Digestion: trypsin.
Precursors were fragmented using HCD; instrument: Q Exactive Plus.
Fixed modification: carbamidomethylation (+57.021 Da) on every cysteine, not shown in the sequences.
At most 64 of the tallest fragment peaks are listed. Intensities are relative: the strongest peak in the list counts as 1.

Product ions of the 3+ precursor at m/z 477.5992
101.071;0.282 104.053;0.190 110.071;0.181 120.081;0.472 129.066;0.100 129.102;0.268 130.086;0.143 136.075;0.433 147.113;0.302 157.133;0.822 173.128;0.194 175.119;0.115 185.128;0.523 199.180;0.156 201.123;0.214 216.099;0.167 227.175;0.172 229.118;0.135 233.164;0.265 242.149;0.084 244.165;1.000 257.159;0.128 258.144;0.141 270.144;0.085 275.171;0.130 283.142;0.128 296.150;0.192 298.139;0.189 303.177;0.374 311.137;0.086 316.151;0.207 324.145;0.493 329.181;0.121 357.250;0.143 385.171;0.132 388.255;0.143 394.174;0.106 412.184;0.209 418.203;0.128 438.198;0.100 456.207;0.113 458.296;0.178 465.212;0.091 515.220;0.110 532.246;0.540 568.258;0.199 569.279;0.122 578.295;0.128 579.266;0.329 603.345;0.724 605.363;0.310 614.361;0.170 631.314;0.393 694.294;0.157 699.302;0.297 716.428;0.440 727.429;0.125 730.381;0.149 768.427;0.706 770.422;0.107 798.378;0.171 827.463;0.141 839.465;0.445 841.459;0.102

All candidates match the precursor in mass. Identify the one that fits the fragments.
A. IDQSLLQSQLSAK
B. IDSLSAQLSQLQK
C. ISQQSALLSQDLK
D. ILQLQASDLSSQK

It is B, IDSLSAQLSQLQK. Matched b and y ions by option: 2 for A, 7 for B, 3 for C and 4 for D.

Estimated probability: 99%
Peak assignments: y5 (603.345), y6 (716.428), y1 (147.113), imm. Q (101.071), y1-18 (129.102), a2 (201.123), b3 (316.151), b3-18 (298.139), y1-17 (130.086), y3 (388.255), y2-17 (258.144), y7-17 (827.463), b2 (229.118), y2 (275.171), y2-18 (257.159)